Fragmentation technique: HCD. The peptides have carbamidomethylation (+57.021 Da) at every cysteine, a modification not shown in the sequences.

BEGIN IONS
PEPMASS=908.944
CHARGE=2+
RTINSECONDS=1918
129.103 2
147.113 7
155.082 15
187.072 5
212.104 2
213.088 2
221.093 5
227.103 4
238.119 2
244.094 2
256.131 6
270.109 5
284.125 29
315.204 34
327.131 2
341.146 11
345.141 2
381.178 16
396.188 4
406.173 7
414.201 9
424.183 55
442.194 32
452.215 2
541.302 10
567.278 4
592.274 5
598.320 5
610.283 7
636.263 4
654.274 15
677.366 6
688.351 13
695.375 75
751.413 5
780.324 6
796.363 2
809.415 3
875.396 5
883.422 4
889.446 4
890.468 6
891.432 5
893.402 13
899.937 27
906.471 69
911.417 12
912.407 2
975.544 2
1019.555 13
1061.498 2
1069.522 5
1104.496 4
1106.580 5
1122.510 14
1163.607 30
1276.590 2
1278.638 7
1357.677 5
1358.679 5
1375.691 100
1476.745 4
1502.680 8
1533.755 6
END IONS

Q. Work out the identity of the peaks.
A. 1375.691 = y14; 695.375 = y7; 906.471 = y9; 424.183 = b5-H2O; 315.204 = y3; 442.194 = b5; 1163.607 = y12; 284.125 = b3; 899.937 = precursor-H2O++; 381.178 = int(PGPE); 654.274 = b7; 155.082 = b2; 1122.510 = b12; 1019.555 = y10; 688.351 = y14++; 893.402 = b10-H2O; 911.417 = b10; 341.146 = b4; 541.302 = y5; 414.201 = a5; 1502.680 = b16; 1278.638 = y13; 147.113 = y1; 677.366 = y7-H2O; 780.324 = b9-H2O; 1533.755 = y16; 256.131 = a3; 592.274 = int(PNPGPE); 1358.679 = y14-H2O isotope; 1357.677 = y14-H2O; 598.320 = y6; 270.109 = int(PDG); 1106.580 = y11; 187.072 = int(GE); 883.422 = a10; 227.103 = int(PE); 1104.496 = b12-H2O; 889.446 = y9-NH3; 636.263 = b7-H2O; 567.278 = int(PDGSLP); 1476.745 = y15; 809.415 = y8; 213.088 = int(PD); 345.141 = int(GEGT); 129.103 = y1-H2O; 212.104 = int(PN); 244.094 = int(GEG); 1276.590 = b14

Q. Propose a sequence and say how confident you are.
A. PGEGTPDGSLPNPGPEPAK - 99%

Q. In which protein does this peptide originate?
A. Class A basic helix-loop-helix protein 15 (BHLHA15, Q7RTS1), residues 21 to 39.